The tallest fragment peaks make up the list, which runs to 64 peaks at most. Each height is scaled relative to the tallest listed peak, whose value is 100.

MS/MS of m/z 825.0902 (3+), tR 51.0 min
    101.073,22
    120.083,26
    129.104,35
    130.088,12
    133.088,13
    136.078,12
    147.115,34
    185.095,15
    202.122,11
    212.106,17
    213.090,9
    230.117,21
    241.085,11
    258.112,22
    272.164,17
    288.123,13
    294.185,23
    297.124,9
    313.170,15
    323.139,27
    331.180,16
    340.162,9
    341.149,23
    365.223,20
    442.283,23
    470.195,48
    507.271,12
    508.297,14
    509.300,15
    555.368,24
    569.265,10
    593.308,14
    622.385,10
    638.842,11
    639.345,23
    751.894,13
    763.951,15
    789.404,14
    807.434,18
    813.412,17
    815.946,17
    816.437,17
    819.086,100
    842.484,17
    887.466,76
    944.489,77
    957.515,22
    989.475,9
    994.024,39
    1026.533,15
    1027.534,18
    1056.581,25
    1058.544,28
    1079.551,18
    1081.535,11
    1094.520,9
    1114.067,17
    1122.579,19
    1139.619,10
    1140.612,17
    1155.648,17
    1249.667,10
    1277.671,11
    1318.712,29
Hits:
1) QTQEVNPVVEVEERNDEIAFK, 90%
Mods: none; Elemental formula: C106H169N29O39; Error: +14.4 ppm; Matched intensity: 54%; Neutral mass: 2472.249 Da; Order taken from the database: Q1-T2, P7-V8, V9-I18
What each peak is:
mz,ion
101.07,a1+
120.08,imm(F)
129.10,y1-H2O+
130.09,y1-NH3+
147.12,y1+
202.12,a2+
212.11,b2-H2O+
213.09,b2-NH3+
230.12,b2+
258.11,internal QE
294.19,y2+
341.15,b3-NH3+
365.22,y3+
470.20,b4-NH3+
569.27,b5-NH3+
789.40,y13++
819.09,p-H2O+++
887.47,y15++
944.49,y16++
989.48,b17-H2O++
994.02,y17++
1058.54,y18++
1081.54,b19-H2O++
1114.07,y19-NH3++
1122.58,y19++

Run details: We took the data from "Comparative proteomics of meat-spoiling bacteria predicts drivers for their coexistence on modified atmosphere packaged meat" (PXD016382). Proteins were cut into peptides with trypsin. How were the spectra acquired? On Q Exactive HF-X, using HCD.